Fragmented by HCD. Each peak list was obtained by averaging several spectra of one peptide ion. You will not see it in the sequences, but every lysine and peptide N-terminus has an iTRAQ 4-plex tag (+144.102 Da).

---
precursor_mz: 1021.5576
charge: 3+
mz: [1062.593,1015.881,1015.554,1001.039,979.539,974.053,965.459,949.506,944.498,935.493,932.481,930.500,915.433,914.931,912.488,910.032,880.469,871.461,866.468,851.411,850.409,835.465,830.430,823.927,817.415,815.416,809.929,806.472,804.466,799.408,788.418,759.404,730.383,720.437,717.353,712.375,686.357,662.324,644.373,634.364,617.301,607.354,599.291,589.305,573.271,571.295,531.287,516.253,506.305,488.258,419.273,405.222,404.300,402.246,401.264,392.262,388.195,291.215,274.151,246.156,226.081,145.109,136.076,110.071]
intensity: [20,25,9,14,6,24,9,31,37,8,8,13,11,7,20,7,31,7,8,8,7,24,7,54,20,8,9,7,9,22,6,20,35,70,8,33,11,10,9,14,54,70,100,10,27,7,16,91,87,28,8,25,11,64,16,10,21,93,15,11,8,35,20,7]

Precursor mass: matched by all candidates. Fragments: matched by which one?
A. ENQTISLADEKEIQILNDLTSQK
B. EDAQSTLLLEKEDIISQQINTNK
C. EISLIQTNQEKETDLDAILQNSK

A fits best.

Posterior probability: 99%
Peak annotations: [(599.291, "b4-H2O"), (291.215, "y1"), (516.253, "b3"), (506.305, "y3"), (720.437, "y5"), (607.354, "y4"), (402.246, "y2-NH3"), (823.927, "b12++"), (617.301, "b4"), (944.498, "b14++"), (730.383, "b5"), (145.109, "cleaved tag"), (712.375, "b5-H2O"), (949.506, "y7"), (880.469, "b13++"), (488.258, "a3"), (1015.881, "precursor-NH3+++"), (974.053, "y14++"), (835.465, "y6"), (799.408, "b6-H2O"), (388.195, "b2"), (912.488, "b7-H2O"), (759.404, "b11++"), (817.415, "b6"), (1062.593, "y8"), (401.264, "y2-H2O"), (531.287, "internal-EKE"), (274.151, "b1"), (1001.039, "b15++"), (930.500, "b7"), (246.156, "a1"), (589.305, "a4"), (644.373, "internal-EKEI"), (1015.554, "precursor-H2O+++"), (419.273, "y2"), (815.416, "b12-NH3++"), (932.481, "y7-NH3"), (935.493, "b14-H2O++"), (871.461, "b13-H2O++")]